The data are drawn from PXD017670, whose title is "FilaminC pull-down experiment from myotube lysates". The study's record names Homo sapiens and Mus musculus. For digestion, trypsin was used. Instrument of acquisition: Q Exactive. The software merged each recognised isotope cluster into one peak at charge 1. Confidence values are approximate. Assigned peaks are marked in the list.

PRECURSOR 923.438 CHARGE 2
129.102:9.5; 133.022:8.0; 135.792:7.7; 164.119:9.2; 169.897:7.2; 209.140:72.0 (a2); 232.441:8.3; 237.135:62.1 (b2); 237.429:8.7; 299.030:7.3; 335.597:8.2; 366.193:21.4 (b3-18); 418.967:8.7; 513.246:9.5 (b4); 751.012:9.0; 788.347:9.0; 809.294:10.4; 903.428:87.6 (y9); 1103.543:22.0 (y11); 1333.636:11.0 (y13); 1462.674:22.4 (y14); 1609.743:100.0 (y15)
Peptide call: HVFETESLPASNQSSGR 90%
Modified residues: none
Formula: C77H120N24O29
Calculated monoisotopic mass: 1844.8653 Da
Explained intensity: 79%
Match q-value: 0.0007
From protein: Xin actin-binding repeat-containing protein 1 (Xirp1, O70373)
Organism: Mus musculus
Residues whose order the peaks leave open: H1-V2, T5-E6, S7-L8, P9-R17